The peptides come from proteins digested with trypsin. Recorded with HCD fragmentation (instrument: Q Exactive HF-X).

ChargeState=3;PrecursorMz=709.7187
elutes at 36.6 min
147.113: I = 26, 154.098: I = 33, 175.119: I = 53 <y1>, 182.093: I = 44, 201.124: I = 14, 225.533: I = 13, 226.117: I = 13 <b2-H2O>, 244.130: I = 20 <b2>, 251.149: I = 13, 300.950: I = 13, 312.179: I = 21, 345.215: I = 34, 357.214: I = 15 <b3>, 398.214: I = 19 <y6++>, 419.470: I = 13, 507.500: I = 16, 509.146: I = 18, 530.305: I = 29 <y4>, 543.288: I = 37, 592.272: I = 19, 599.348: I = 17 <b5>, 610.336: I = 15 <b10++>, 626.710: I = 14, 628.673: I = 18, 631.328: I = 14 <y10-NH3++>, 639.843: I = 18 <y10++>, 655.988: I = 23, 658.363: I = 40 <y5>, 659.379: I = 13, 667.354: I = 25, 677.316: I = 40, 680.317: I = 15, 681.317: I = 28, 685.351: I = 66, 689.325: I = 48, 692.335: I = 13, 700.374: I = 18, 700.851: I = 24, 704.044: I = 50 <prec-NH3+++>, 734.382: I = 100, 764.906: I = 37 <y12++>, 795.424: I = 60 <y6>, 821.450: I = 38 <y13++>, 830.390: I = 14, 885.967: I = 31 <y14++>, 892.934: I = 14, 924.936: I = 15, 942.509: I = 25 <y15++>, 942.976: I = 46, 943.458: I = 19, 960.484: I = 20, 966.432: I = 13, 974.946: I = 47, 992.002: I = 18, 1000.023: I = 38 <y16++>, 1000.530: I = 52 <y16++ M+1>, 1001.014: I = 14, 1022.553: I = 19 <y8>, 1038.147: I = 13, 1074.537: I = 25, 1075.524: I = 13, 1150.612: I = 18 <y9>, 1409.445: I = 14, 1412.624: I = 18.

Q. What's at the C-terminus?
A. It is arginine (R).

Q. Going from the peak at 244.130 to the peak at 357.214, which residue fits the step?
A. The residue mass of leucine or isoleucine (L/I) is 113.084, which matches the gap of 113.084.

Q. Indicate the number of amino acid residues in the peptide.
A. Number of residues: 17.

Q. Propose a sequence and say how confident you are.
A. KDLEILHQQNIHQLQNR, probability 0.99
Probably mixed in: VRYSLDPENPTK (2+), giving y1 147.113, y3 345.215, y6 685.351, b6 734.382, b8 960.484